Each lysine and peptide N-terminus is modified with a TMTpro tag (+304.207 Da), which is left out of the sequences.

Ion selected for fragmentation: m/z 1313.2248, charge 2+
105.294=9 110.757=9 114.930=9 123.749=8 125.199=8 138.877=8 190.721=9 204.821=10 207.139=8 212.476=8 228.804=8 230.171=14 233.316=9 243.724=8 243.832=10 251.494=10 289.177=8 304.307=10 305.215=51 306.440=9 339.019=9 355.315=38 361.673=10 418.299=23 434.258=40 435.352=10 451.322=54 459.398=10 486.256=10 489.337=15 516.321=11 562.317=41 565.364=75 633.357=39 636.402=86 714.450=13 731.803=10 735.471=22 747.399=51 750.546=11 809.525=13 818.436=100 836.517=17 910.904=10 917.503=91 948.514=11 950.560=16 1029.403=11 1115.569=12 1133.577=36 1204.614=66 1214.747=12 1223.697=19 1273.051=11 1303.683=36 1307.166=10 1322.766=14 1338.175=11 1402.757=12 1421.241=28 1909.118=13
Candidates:
  EQANAVSEAVVSSVNTVANK [0.99]
Chemical formula: C99[13C]14H191N27[15N]4O39
Theoretical neutral mass: 2624.4267 Da
Precursor mass error: +3.2 ppm
Explained intensity: 65%
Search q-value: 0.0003
Protein match: Gamma-synuclein (Sncg, Q9Z0F7)
Stretches of unproven order: S7-E8, S12-V14
Assigned peaks:
| m/z | ion |
|---|---|
| 305.215 | intact tag |
| 434.258 | b1 |
| 451.322 | y1 |
| 562.317 | b2 |
| 565.364 | y2 |
| 633.357 | b3 |
| 636.402 | y3 |
| 735.471 | y4 |
| 747.399 | b4 |
| 818.436 | b5 |
| 836.517 | y5 |
| 917.503 | b6 |
| 950.560 | y6 |
| 1115.569 | b8-H2O |
| 1133.577 | b8 |
| 1204.614 | b9 |
| 1223.697 | y9 |
| 1303.683 | b10 |
| 1322.766 | y10 |
| 1402.757 | b11 |

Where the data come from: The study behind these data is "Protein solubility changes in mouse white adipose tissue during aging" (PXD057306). Source organism: Mus musculus. Sample details: run type: fraction series; material: white adipose tissue; fraction: basic pH reverse phase fraction 40. Proteins were cut into peptides with trypsin. The instrument in this experiment was Q Exactive HF; ions were fragmented by HCD.